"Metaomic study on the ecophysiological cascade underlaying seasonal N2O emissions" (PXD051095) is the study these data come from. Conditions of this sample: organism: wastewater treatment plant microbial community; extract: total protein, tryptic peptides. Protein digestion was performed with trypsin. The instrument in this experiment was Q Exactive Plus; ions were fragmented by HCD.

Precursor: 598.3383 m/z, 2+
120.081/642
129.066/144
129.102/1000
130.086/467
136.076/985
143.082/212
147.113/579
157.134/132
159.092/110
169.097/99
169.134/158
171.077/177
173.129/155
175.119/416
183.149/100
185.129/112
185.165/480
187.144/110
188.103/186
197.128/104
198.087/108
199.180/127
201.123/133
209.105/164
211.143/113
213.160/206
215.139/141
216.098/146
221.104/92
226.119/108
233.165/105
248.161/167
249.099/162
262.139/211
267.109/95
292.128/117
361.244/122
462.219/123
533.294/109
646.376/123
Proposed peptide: VLEHAIGDLTK
Reliability: very high
Other possibilities: none
Calculated monoisotopic mass: 1194.6608 Da
Precursor error: +1.0 ppm
Matched intensity: 36%
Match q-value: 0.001
From protein: Large ribosomal subunit protein uL5 (rplE, A0A6A7RWV2)
Protein positions: 49-59
Precursor neutral mass: 1194.662 Da
Fragment matches:
mz,ion
129.102,y1-18
130.086,y1-17
147.113,y1
185.165,a2
213.160,b2
248.161,y2
361.244,y3
533.294,y5
646.376,y6